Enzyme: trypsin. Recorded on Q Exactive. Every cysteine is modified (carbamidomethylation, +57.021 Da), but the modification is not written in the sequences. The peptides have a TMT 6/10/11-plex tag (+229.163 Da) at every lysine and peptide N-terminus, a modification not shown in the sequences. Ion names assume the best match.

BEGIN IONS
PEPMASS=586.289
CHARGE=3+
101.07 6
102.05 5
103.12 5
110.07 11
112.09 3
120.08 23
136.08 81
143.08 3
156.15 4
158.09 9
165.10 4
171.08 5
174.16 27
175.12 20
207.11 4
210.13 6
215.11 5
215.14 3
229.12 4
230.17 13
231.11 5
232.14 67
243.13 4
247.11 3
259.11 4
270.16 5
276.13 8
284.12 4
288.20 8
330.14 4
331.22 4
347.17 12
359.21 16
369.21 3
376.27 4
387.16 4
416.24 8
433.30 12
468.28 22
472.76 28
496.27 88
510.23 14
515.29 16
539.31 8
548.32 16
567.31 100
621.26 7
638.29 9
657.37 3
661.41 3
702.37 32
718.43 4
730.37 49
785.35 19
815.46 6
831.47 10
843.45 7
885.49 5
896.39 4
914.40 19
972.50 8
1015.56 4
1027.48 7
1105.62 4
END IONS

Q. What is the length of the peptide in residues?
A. It has 12 residues.

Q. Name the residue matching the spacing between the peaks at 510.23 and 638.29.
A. The interval measures 128.06 and matches glutamine (Q), residue mass 128.06.

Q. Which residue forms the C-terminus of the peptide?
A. Arginine, i.e. R.

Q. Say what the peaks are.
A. 567.31 b3, 496.27 b2, 136.08 immonium Y, 232.14 y2, 730.37 b4, 702.37 a4, 120.08 immonium F, 468.28 a2, 175.12 y1, 914.40 y7, 785.35 y6, 359.21 b1, 510.23 y4, 230.17 tag ion, 347.17 y3, 110.07 immonium H, 158.09 y1-NH3, 638.29 y5, 276.13 FQ internal, 972.50 b6, 539.31 a3, 1027.48 y8, 843.45 b5, 621.26 y5-NH3, 101.07 immonium Q, 815.46 a5, 102.05 immonium E, 215.11 y2-NH3, 896.39 y7-H2O, 330.14 y3-NH3, 331.22 a1, 243.13 IE internal, 112.09 immonium R-NH3, 247.11 y4-NH3^2, 215.14 IE-CO internal

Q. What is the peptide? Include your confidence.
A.
1. EHAYIEFQYDGR (99%)

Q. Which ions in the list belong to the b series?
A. b1, b2, b3, b4, b5 and b6.

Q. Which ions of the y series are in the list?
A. y1, y2, y3, y4, y5, y6, y7 and y8.

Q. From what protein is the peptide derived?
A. Nematocyst expressed protein 6 (K7Z9Q9), residues 104 to 115.